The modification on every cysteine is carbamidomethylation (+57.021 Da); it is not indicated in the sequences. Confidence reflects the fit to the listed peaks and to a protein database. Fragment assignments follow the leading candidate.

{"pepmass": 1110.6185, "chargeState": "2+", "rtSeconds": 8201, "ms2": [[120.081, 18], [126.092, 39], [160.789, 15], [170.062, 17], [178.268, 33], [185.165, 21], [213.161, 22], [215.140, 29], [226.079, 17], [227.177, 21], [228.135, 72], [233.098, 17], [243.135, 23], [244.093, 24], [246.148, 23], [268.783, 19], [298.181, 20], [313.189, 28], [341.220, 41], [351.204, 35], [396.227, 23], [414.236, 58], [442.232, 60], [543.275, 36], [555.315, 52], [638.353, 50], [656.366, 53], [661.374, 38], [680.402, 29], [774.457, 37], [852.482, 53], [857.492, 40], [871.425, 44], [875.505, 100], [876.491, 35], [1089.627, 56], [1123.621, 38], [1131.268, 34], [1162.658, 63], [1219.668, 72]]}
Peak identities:
- 215.140: a2
- 228.135: y2-H2O
- 243.135: b2
- 246.148: y2
- 313.189: IAGA internal
- 351.204: PVPG internal
- 414.236: a5
- 442.232: b5
- 555.315: b6
- 638.353: b7-H2O
- 656.366: b7
- 852.482: b9
- 1162.658: b13
- 1219.668: b14
ID: EIAGAITPVPGGVGPLTITMVLN [90%]
Chemical formula: C100H170N24O30S
Precursor mass error: -0.5 ppm
Matched intensity: 45%
Bond coverage: 8 of 22
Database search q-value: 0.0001
From protein: Bifunctional protein FolD (folD, Q99V34)
Observed mass: 2219.222 Da
Order taken from the database: E1-I2, A3-A5, P8-V9, P10-V13, P15-V21, L22-N23

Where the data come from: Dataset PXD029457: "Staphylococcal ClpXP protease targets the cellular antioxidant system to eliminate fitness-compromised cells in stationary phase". Origin (species): Staphylococcus aureus. Enzyme used for proteolysis: trypsin. The experiment used Orbitrap Fusion Lumos as its mass spectrometer.